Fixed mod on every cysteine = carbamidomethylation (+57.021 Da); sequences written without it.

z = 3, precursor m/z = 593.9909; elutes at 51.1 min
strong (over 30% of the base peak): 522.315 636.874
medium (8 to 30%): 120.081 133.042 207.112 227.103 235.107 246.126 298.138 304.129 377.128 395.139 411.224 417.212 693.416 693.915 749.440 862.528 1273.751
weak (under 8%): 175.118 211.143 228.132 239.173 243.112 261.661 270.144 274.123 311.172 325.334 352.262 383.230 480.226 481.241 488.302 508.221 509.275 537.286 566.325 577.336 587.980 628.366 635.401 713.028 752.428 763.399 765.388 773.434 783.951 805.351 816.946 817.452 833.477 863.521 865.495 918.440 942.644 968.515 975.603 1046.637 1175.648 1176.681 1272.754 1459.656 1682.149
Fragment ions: {"y1": 175.118, "y4": 522.315, "y4 2+": 261.661, "y5": 635.401, "y6": 749.440, "y7": 862.528, "y8": 975.603, "y8 2+": 488.302, "y9": 1046.637, "y11": 1272.754, "y11 2+": 636.874, "y12 2+": 693.416, "y13 2+": 773.434, "y14 2+": 816.946, "b2": 235.107, "b3": 395.139, "b4": 508.221, "b7": 805.351, "b8": 918.440, "y11-NH3 2+": 628.366, "b3-H2O": 377.128, "a2": 207.112, "a4": 480.226, "precursor-H2O 3+": 587.980, "IP internal": 211.143, "PE internal": 227.103, "LN internal": 228.132, "CI-CO internal": 246.126, "CI internal": 274.123, "PEA internal": 298.138, "IPEA internal": 411.224, "immonium F": 120.081, "immonium C(cam)": 133.042, "y12 2+ isotope": 693.915, "y14 2+ isotope": 817.452}
Proposed peptides:
* FSCIPEAILNLPHLR (prob. 99%)
Calculated monoisotopic mass: 1778.9502 Da
Share of listed intensity explained: 75%
Bonds covered: 11 of 14
Neutral mass: 1778.951 Da
Order not fixed by the main ion series: P5-E6, P12-L14

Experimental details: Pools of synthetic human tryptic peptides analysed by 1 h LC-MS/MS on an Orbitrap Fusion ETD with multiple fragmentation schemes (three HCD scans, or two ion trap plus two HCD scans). Conditions of this sample: run type: standard. The experiment used HCD for fragmentation. Sample: chemically synthesised peptides.